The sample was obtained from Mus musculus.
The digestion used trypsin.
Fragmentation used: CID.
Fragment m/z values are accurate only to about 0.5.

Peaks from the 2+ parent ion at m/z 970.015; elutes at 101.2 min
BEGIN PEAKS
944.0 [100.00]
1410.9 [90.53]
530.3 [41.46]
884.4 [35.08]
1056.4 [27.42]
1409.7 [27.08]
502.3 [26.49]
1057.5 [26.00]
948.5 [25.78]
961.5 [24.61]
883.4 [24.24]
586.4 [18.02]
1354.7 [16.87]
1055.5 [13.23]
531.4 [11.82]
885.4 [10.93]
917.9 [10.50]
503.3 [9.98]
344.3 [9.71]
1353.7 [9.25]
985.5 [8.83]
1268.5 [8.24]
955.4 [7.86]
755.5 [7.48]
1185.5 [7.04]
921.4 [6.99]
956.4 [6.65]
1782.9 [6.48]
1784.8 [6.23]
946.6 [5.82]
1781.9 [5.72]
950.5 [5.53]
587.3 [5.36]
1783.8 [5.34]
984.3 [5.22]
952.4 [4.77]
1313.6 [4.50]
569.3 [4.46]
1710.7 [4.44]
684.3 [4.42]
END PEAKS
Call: (tmt)-GGWPGAEATPSLPLGGSR
Posterior probability: 0.90
Mods: a TMT 6/10/11-plex tag on the N-terminus | Chemical formula: C83[13C]4H136N23[15N]O26 | From protein: Transcription factor BTF3 (Btf3, Q64152) | Organism: Mus musculus | Precursor neutral mass: 1938.015 Da | Order not fixed by the main ion series: G1-G2, P4-G5, P10-L12, P13-R18
Annotated peaks:
- 530.3: b3
- 884.4: b7
- 1056.4: b9
- 1409.7: y15
- 502.3: a3
- 883.4: y9
- 586.4: y6
- 1055.5: y11
- 531.4: b3 13C
- 885.4: b7 13C
- 344.3: b2
- 1353.7: b12
- 955.4: b8
- 755.5: b6
- 587.3: y6 13C
- 984.3: y10
- 569.3: y6-NH3
- 684.3: b5